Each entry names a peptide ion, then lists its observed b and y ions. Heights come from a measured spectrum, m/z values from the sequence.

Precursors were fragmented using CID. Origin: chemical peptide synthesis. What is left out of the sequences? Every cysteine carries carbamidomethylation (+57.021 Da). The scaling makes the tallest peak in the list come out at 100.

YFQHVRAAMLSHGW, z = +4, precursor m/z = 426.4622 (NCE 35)
205.097 [2] "y1"
262.119 [5] "y2"
288.632 [2] "b4^2"
300.150 [5] "y5^2"
311.139 [3] "b2"
325.172 [7] "b8^3"
343.508 [8] "y9^3"
365.671 [1] "y6^2"
368.852 [10] "b9^3"
399.178 [3] "y3"
451.735 [2] "b7^2"
464.903 [6] "y12^3"
481.243 [9] "b12^3"
486.210 [26] "y4"
487.254 [69] "b8^2"
500.251 [15] "b13^3"
513.926 [2] "y13^3"
514.758 [100] "y9^2"
552.774 [33] "b9^2"
564.293 [7] "y10^2"
599.294 [18] "y5"
609.316 [4] "b10^2"
632.822 [8] "y11^2"
652.832 [4] "b11^2"
730.334 [2] "y6"

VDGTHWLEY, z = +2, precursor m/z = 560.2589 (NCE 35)
182.081 [35] "y1"
215.103 [6] "b2"
311.124 [7] "y2"
405.201 [2] "b7^2"
424.208 [2] "y3"
453.211 [2] "y7^2"
469.722 [33] "b8^2"
510.231 [7] "b5"
510.725 [2] "y8^2"
610.287 [4] "y4"
696.310 [5] "b6"
747.346 [2] "y5"
809.394 [42] "b7"
905.415 [13] "y7"
938.437 [100] "b8"
1020.442 [3] "y8"

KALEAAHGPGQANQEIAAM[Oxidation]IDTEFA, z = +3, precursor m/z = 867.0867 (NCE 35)
389.714 [1] "b8^2"
442.266 [2] "b4"
466.751 [2] "b10^2"
467.214 [2] "y4"
513.303 [1] "b5"
530.780 [3] "b11^2"
566.299 [4] "b12^2"
582.241 [3] "y5"
584.340 [2] "b6"
623.320 [4] "b13^2"
687.350 [10] "b14^2"
695.325 [4] "y6"
721.399 [4] "b7"
751.871 [9] "b15^2"
778.421 [30] "b8"
808.413 [42] "b16^2"
842.360 [6] "y7"
843.932 [26] "b17^2"
879.450 [8] "b18^2"
913.397 [5] "y8"
932.495 [2] "b10"
952.968 [18] "b19^2"
984.434 [7] "y9"
1008.460 [2] "y19^2"
1009.510 [23] "b20^2"
1060.553 [3] "b11"
1067.023 [16] "b21^2"
1079.497 [2] "y21^2"
1097.518 [4] "y10"
1117.547 [15] "b22^2"
1131.591 [2] "b12"
1144.018 [2] "y22^2"
1182.068 [100] "b23^2"
1200.560 [2] "y23^2"
1226.561 [1] "y11"
1236.079 [2] "y24^2"
1255.603 [2] "b24^2"
1354.620 [1] "y12"

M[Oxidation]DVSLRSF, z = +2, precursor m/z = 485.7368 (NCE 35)
166.086 [8] "y1"
253.118 [9] "y2"
263.070 [38] "b2"
354.706 [2] "y6^2"
359.681 [3] "b6^2"
362.138 [58] "b3"
403.197 [18] "b7^2"
409.219 [19] "y3"
412.219 [4] "y7^2"
449.170 [8] "b4"
522.303 [17] "y4"
562.254 [3] "b5"
609.336 [100] "y5"
708.404 [31] "y6"
718.355 [11] "b6"
805.387 [9] "b7"
823.431 [5] "y7"

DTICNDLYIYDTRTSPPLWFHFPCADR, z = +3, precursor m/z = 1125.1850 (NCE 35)
451.701 [2] "y7^2"
525.235 [3] "y8^2"
604.240 [2] "b5"
618.266 [25] "y5"
719.266 [4] "b6"
723.343 [2] "y11^2"
765.335 [20] "y6"
771.869 [51] "y12^2"
815.385 [7] "y13^2"
832.351 [2] "b7"
865.909 [3] "y14^2"
902.394 [15] "y7"
916.412 [1] "b15^2"
943.960 [5] "y15^2"
964.938 [1] "b16^2"
994.483 [100] "y16^2"
995.414 [39] "b8"
1013.465 [4] "b17^2"
1049.462 [17] "y8"
1051.997 [27] "y17^2"
1108.498 [12] "b9"
1133.529 [4] "y18^2"
1163.046 [3] "b19^2"
1190.071 [39] "y19^2"
1235.542 [15] "y9"
1236.581 [11] "b20^2"
1271.561 [51] "b10"
1305.110 [16] "b21^2"
1328.144 [34] "y21^2"
1348.625 [4] "y10"
1378.644 [23] "b22^2"
1385.658 [17] "y22^2"
1386.588 [12] "b11"
1427.171 [2] "b23^2"
1442.679 [28] "y23^2"
1445.678 [6] "y11"
1487.636 [2] "b12"
1522.695 [41] "y24^2"
1542.731 [13] "y12"
1579.237 [4] "y25^2"
1600.218 [13] "b26^2"
1629.763 [2] "y13"
1730.811 [2] "y14"
1744.785 [1] "b14"
1831.817 [10] "b15"

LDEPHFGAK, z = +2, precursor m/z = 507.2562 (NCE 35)
229.118 [34] "b2"
275.171 [6] "y3"
280.153 [4] "y5^2"
328.679 [6] "y6^2"
358.161 [19] "b3"
393.201 [14] "y7^2"
422.240 [15] "y4"
450.714 [21] "y8^2"
455.214 [1] "b4"
559.299 [7] "y5"
592.273 [7] "b5"
656.352 [100] "y6"
739.341 [6] "b6"
785.394 [30] "y7"
796.362 [1] "b7"
867.400 [6] "b8"
900.421 [12] "y8"

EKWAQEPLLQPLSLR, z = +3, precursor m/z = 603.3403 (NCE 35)
258.145 [2] "b2"
288.203 [2] "y2"
293.190 [17] "y5^2"
357.219 [3] "y6^2"
375.235 [6] "y3"
386.685 [2] "b6^2"
413.761 [6] "y7^2"
435.211 [2] "b7^2"
470.303 [1] "y8^2"
488.319 [4] "y4"
491.753 [4] "b8^2"
515.261 [5] "b4"
518.829 [21] "y9^2"
548.295 [14] "b9^2"
583.351 [4] "y10^2"
585.372 [100] "y5"
612.325 [23] "b10^2"
643.320 [7] "b5"
647.380 [2] "y11^2"
660.851 [1] "b11^2"
682.898 [1] "y12^2"
713.430 [26] "y6"
717.393 [2] "b12^2"
772.362 [9] "b6"
775.938 [5] "y13^2"
826.515 [7] "y7"
839.986 [2] "y14^2"
982.499 [8] "b8"
1095.583 [6] "b9"
1223.642 [4] "b10"

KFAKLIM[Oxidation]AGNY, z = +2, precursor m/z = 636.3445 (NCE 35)
182.081 [2] "y1"
276.171 [15] "b2"
296.124 [19] "y2"
347.208 [21] "b3"
353.146 [9] "y3"
424.183 [25] "y4"
424.757 [8] "b7^2"
460.275 [15] "b8^2"
463.244 [2] "y8^2"
475.303 [45] "b4"
488.786 [15] "b9^2"
498.763 [2] "y9^2"
545.807 [100] "b10^2"
571.218 [96] "y5"
572.297 [24] "y10^2"
588.387 [44] "b5"
684.302 [46] "y6"
701.471 [97] "b6"
797.386 [18] "y7"
848.506 [60] "b7"
919.543 [30] "b8"
925.481 [24] "y8"
976.565 [34] "b9"
996.518 [54] "y9"
1090.608 [8] "b10"
1143.587 [91] "y10"

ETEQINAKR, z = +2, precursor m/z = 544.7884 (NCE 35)
175.119 [10] "y1"
301.193 [1] "y5^2"
303.214 [8] "y2"
360.140 [3] "b3"
365.222 [8] "y6^2"
374.251 [8] "y3"
429.743 [10] "y7^2"
457.733 [100] "b8^2"
480.267 [29] "y8^2"
488.294 [35] "y4"
601.378 [23] "y5"
715.326 [2] "b6"
729.437 [18] "y6"
786.363 [1] "b7"
858.479 [5] "y7"
914.458 [4] "b8"

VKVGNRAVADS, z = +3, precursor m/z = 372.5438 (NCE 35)
221.077 [3] "y2"
228.171 [5] "b2"
292.114 [2] "y3"
327.239 [2] "b3"
363.224 [2] "b7^2"
366.685 [29] "y7^2"
412.759 [26] "b8^2"
444.730 [3] "y9^2"
448.277 [29] "b9^2"
462.219 [2] "y5"
505.791 [100] "b10^2"
508.778 [7] "y10^2"

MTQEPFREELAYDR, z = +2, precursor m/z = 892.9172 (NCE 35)
290.146 [2] "y2"
361.154 [1] "b3"
453.209 [6] "y3"
490.197 [4] "b4"
524.246 [8] "y4"
526.262 [2] "y8^2"
599.796 [1] "y9^2"
631.298 [3] "b10^2"
637.330 [42] "y5"
648.323 [100] "y10^2"
712.844 [6] "y11^2"
748.348 [5] "b12^2"
766.373 [21] "y6"
776.873 [7] "y12^2"
805.861 [1] "b13^2"
827.397 [4] "y13^2"
895.416 [3] "y7"
1019.461 [14] "b8"
1148.504 [43] "b9"
1261.588 [17] "b10"
1295.638 [1] "y10"
1332.625 [22] "b11"
1495.689 [9] "b12"
1610.716 [92] "b13"

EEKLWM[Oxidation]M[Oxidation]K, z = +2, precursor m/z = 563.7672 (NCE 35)
434.725 [88] "y6^2"
441.184 [38] "y3"
490.714 [88] "b7^2"
499.246 [88] "y7^2"
500.271 [38] "b4"
627.263 [100] "y4"
740.347 [75] "y5"
868.442 [12] "y6"

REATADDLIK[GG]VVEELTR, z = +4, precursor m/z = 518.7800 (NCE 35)
175.119 [7] "y1"
229.622 [3] "b4^2"
259.650 [7] "y4^2"
276.167 [18] "y2"
322.654 [3] "b6^2"
324.172 [9] "y5^2"
357.188 [2] "b3"
373.706 [20] "y6^2"
380.167 [9] "b7^2"
389.251 [27] "y3"
400.903 [6] "y9^3"
409.882 [4] "b10^3"
423.240 [23] "y7^2"
436.709 [31] "b8^2"
438.598 [9] "y10^3"
442.905 [12] "b11^3"
458.236 [7] "b4"
475.928 [28] "b12^3"
476.940 [26] "y11^3"
493.251 [27] "b9^2"
529.273 [9] "b5"
538.961 [1] "y13^3"
544.309 [74] "y8^2"
561.956 [11] "b14^3"
599.651 [8] "b15^3"
600.851 [100] "y9^2"
614.320 [27] "b10^2"
633.334 [10] "b16^3"
644.300 [5] "b6"
647.336 [48] "y5"
657.393 [11] "y10^2"
663.854 [79] "b11^2"
713.388 [39] "b12^2"
714.906 [10] "y11^2"
746.404 [5] "y6"
759.327 [28] "b7"
772.420 [7] "y12^2"
777.910 [11] "b13^2"
807.938 [2] "y13^2"
842.431 [16] "b14^2"
872.411 [17] "b8"
985.495 [11] "b9"